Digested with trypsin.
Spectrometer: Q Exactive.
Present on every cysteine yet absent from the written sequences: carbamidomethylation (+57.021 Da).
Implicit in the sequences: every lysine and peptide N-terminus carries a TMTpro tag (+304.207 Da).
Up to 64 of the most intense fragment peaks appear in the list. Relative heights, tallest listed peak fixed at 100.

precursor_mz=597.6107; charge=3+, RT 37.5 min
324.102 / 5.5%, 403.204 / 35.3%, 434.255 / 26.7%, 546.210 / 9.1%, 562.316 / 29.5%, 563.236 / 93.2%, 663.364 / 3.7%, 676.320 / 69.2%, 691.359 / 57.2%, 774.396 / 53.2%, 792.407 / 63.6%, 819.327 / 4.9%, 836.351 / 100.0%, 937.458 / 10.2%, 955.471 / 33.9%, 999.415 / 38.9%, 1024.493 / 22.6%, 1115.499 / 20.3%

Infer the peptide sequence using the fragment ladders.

With m/z 597.6107 and charge 3+, the precursor has a neutral mass of 1789.810 Da.

The y series is read from the C-terminus and starts from water plus a proton (19.018):
y ion 403.204: +384.186 = a gap that this step does not resolve
y ion 563.236: +160.032 = C(+57.02)
y ion 676.320: +113.084 = L/I
y ion 836.351: +160.031 = C(+57.02)
y ion 999.415: +163.064 = Y
Spacing between the final y ion and MH+: 791.40 = a gap that this step does not resolve

b series, reading in from the N-terminus, initial value a proton (1.007):
b1 434.255: +433.248 = E with the terminal +304.21
b2 562.316: +128.061 = Q
b3 691.359: +129.043 = E
b4 792.407: +101.048 = T
b5 955.471: +163.064 = Y
b6 1115.499: +160.028 = C(+57.02)

Reading, N- to C-terminus: EQETYCLC[gap 384.186] (unresolved stretches are given as masses). I and L are not distinguished.

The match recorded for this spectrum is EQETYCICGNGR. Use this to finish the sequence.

384.186 = GNGR (calculated 384.187)
The whole peptide comes to 1789.805 Da, against 1789.810 measured.

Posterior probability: 99%
Interpreted peaks: int(YC) (324.102), y4 (403.204), b1 (434.255), y5-17 (546.210), b2 (562.316), y5 (563.236), a3 (663.364), y6 (676.320), b3 (691.359), b4-18 (774.396), b4 (792.407), y7-17 (819.327), y7 (836.351), b5-18 (937.458), b5 (955.471), y8 (999.415), b6 (1115.499)